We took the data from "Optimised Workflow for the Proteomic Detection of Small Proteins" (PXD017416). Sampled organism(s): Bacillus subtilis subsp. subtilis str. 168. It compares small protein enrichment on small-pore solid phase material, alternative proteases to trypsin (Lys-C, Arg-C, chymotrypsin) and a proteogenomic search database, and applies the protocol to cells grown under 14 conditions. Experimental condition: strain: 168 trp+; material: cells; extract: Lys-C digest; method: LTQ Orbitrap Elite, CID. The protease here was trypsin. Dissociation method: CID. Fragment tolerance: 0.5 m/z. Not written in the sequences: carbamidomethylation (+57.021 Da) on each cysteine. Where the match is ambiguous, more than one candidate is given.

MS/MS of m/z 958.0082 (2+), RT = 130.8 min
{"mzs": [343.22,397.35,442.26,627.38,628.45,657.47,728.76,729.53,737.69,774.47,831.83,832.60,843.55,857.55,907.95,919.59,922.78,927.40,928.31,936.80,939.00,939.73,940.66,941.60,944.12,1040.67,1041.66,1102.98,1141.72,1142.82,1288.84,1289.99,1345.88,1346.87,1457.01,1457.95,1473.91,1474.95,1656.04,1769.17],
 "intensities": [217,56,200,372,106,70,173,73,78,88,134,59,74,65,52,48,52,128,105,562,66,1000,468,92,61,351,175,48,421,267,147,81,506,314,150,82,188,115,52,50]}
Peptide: (carb)-GELVQGFTTPGQFLHLK - 0.90
Precursor error: +1.0 ppm
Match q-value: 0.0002
Order not fixed by the main ion series: P10-Q12, F13-L14
Explained peaks: 397.35 is y3 | 657.47 is y5 | 939.73 is y8 | 1040.67 is y9 | 1141.72 is y10 | 1288.84 is y11 | 1345.88 is y12 | 1473.91 is y13 | 737.69 is y13^2 | 843.55 is y15^2 | 907.95 is y16^2 | 343.22 is b3 | 442.26 is b4 | 627.38 is b6 | 774.47 is b7 | 1656.04 is b15 | 1769.17 is b16 | 728.76 is y13-18^2 | 857.55 is b8-18 | 628.45 is b6 M+1 | 940.66 is y8 M+1 | 1041.66 is y9 M+1 | 1142.82 is y10 M+1 | 1289.99 is y11 M+1 | 1346.87 is y12 M+1 | 1474.95 is y13 M+1